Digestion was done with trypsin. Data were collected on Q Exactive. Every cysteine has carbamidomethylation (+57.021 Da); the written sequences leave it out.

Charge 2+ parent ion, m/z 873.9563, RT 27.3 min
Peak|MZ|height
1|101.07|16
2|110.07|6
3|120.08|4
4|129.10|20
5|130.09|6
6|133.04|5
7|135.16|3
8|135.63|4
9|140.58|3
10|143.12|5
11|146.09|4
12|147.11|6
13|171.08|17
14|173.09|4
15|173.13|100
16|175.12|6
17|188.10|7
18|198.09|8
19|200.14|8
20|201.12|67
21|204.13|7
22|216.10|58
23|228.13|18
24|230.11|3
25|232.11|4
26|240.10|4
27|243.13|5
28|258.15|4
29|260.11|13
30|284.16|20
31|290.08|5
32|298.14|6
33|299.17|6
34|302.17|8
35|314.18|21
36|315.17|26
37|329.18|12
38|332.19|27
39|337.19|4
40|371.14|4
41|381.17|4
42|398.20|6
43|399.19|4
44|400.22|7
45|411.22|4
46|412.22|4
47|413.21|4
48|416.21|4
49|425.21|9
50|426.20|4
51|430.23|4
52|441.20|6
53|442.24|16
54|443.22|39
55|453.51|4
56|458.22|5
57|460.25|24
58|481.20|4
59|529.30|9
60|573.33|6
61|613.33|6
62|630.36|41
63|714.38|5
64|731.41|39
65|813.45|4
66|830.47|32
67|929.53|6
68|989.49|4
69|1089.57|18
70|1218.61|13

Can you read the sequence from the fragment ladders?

At charge 2+, a precursor m/z of 873.9563 gives a neutral mass of 1745.898 Da.

The y ladder begins at 19.018 (water plus a proton) and is read from the C-terminus:
y1 147.11: +128.09 = K
y2 204.13: +57.02 = G
y3 332.19: +128.06 = Q
y4 460.25: +128.06 = Q
y5 573.33: +113.08 = L/I
y6 630.36: +57.03 = G
y7 731.41: +101.05 = T
y8 830.47: +99.06 = V
y9 929.53: +99.06 = V
y10 1089.57: +160.04 = C(+57.02)
y11 1218.61: +129.04 = E
Whole peptide (MH+) minus the last y ion: 528.30 = a stretch of undetermined residues

Take a proton (1.007) as the start and read the b series from the N-terminus:
b2 201.12: +200.11 = possibly L/I + S, or T + V (order not shown)
b3 302.17: +101.05 = T
b4 416.21: +114.04 = N
b5 529.30: +113.09 = L/I

The steps fix <gap 200.11>TNLECVVTGLQQGK, where a mass stands for residues that they leave open. Read L as L or I.

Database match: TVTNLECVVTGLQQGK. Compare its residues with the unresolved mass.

200.11: TV, 200.116 by calculation
The whole peptide comes to 1745.898 Da, against 1745.898 measured.

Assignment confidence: firm
Peaks accounted for: a2 = 173.13 | b2 = 201.12 | TN internal = 216.10 | y6 = 630.36 | y4-17 = 443.22 | y7 = 731.41 | y8 = 830.47 | y3 = 332.19 | y3-17 = 315.17 | y4 = 460.25 | y3-18 = 314.18 | b3-18 = 284.16 | y1-18 = 129.10 | y10 = 1089.57 | NL internal = 228.13 | Q immonium = 101.07 | y4-18 = 442.24 | y11 = 1218.61 | CV internal = 260.11 | TNL internal = 329.18 | b5 = 529.30 | NL-28 internal = 200.14 | TN-18 internal = 198.09 | b3 = 302.17 | TGLQ internal = 400.22 | y2 = 204.13 | TN-28 internal = 188.10 | y5 = 573.33 | y9 = 929.53 | y1-17 = 130.09 | y1 = 147.11 | y6-17 = 613.33 | GLQ internal = 299.17 | b4-18 = 398.20 | EC internal = 290.08 | y7-17 = 714.38 | TNLE internal = 458.22 | LE internal = 243.13 | C(cam) immonium = 133.04 | y8-17 = 813.45 | VTG internal = 258.15 | b4 = 416.21 | b4-17 = 399.19 | CV-28 internal = 232.11